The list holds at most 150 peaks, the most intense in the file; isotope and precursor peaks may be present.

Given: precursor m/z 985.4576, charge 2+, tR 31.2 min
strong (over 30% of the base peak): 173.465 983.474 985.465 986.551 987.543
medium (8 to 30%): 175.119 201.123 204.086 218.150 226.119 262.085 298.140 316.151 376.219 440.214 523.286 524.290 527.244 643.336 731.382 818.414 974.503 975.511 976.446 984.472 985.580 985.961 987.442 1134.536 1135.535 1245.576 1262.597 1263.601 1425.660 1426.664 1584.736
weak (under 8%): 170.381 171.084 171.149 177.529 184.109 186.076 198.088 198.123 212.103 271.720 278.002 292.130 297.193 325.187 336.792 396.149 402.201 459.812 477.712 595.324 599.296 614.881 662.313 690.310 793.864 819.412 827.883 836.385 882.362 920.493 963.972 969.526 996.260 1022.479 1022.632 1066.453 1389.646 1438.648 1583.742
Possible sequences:
1) LSDAGTYQC[Carbamidomethyl]GVSHAFGTAK	99%
Modifications: carbamidomethylation on C9
Calculated mass: 1968.9000 Da
Intensity explained: 33%
Bonds covered: 12 of 18
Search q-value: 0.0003
Order taken from the database: L1-S2, G5-T6, G10-V11, H13-A14, G16-T17, A18-K19
Peak assignments:
- 218.150: y2
- 376.219: y4
- 523.286: y5
- 731.382: y7
- 818.414: y8
- 974.503: y10
- 1134.536: y11
- 1262.597: y12
- 1425.660: y13
- 1583.742: y15
- 827.883: y16(2+)
- 201.123: b2
- 316.151: b3
- 836.385: b8
- 1245.576: y12-NH3
- 298.140: b3-H2O
- 527.244: b6-H2O
- 690.310: b7-H2O
- 976.446: p-H2O(2+)
- 524.290: y5+i
- 819.412: y8+i
- 975.511: y10+i
- 1135.535: y11+i
- 1263.601: y12+i
- 1426.664: y13+i
- 1584.736: y15+i

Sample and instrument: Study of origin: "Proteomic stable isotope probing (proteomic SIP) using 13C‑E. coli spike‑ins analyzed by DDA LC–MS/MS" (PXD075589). Fecal and culture pellets lysed in SDS/DTT with sonication, TCA/acetone precipitation, urea resolubilisation, iodoacetamide alkylation, FASP trypsin digestion, desalting; spike-in mixes analysed by nanoLC-MS/MS (XSelect CSH C18) on Orbitrap Fusion in DDA mode. The protease used was trypsin. The spectra come from Orbitrap Fusion, and fragmentation was by HCD.